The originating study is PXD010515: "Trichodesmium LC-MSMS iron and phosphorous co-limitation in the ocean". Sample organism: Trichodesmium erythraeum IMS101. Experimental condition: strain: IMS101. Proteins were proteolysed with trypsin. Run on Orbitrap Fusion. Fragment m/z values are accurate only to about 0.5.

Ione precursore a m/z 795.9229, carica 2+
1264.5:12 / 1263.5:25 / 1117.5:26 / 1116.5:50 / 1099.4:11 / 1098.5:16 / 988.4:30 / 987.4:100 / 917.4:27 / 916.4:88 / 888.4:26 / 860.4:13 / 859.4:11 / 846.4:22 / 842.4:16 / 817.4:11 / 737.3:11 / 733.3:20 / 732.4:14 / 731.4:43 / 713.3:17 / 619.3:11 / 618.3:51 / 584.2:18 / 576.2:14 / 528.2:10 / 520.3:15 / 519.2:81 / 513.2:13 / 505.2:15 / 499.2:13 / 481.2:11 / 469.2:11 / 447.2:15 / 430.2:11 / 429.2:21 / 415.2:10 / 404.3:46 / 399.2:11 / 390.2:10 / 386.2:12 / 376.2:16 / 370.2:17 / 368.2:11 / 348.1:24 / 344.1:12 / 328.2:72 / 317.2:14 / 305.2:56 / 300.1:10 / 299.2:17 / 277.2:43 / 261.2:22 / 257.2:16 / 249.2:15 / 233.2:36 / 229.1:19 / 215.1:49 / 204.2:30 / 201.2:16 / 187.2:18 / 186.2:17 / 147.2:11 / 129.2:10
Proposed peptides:
1. VDLFEAGQLVDVTGK | 0.99
Mass error: +0.7 ppm
Matched intensity: 65%
Bond coverage: 13 of 14
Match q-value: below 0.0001
Protein match: Large ribosomal subunit protein uL3 (rplC, Q110A7)
Organism: Trichodesmium erythraeum
Labelled peaks:
* 129.2 = y1-H2O
* 147.2 = y1
* 186.2 = y2-H2O
* 187.2 = a2 or y2-NH3
* 204.2 = y2
* 215.1 = b2
* 305.2 = y3
* 328.2 = b3
* 386.2 = y4-H2O
* 404.3 = y4
* 447.2 = a4
* 519.2 = y5
* 520.3 = y5 iso1
* 576.2 = a5
* 618.3 = y6
* 619.3 = y6 iso1
* 713.3 = y7-H2O
* 731.4 = y7
* 842.4 = b8-H2O or y8-NH3
* 859.4 = y8
* 860.4 = b8
* 916.4 = y9
* 917.4 = y9 iso1
* 987.4 = y10
* 988.4 = y10 iso1
* 1098.5 = y11-H2O
* 1099.4 = y11-H2O iso1
* 1116.5 = y11
* 1117.5 = y11 iso1
* 1263.5 = y12
* 1264.5 = y12 iso1